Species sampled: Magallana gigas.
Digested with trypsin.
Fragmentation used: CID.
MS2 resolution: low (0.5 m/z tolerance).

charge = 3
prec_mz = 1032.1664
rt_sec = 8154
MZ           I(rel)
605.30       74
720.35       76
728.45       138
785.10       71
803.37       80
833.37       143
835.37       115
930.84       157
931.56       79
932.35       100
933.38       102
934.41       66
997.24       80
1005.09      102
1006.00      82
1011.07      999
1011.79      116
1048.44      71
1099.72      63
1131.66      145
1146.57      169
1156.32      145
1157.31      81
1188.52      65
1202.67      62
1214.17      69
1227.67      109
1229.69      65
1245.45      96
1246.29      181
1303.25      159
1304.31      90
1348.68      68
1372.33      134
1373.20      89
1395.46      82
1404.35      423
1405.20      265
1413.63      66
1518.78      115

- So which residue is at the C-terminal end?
  Residue: arginine (R).

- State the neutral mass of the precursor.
  3093.477 Da, the result of (m/z minus 1.00728) times 3.

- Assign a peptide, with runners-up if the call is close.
    (+42.01)-M(+15.99)DNQQQPVRDQGLISVASHVLDDSDIR: 0.99

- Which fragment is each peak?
  * 605.30 = y(5)
* 720.35 = y(6)
* 728.45 = b(12)++
* 803.37 = b(6)
* 833.37 = y(7)
* 932.35 = y(8)
* 1048.44 = y(19)++
* 1131.66 = b(20)++
* 1146.57 = y(21)++
* 1156.32 = y(10)
* 1157.31 = y(10) M+1
* 1188.52 = b(21)++
* 1227.67 = y(11)
* 1245.45 = b(22)++
* 1303.25 = b(23)++
* 1404.35 = b(25)++
* 1413.63 = y(13)

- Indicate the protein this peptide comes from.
  Anion exchange protein (A0A8W8KXZ1), residues 1 to 27 (not unique: other genes encoding it, 3).

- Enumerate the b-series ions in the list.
  b6, b12, b20, b21, b22, b23 and b25.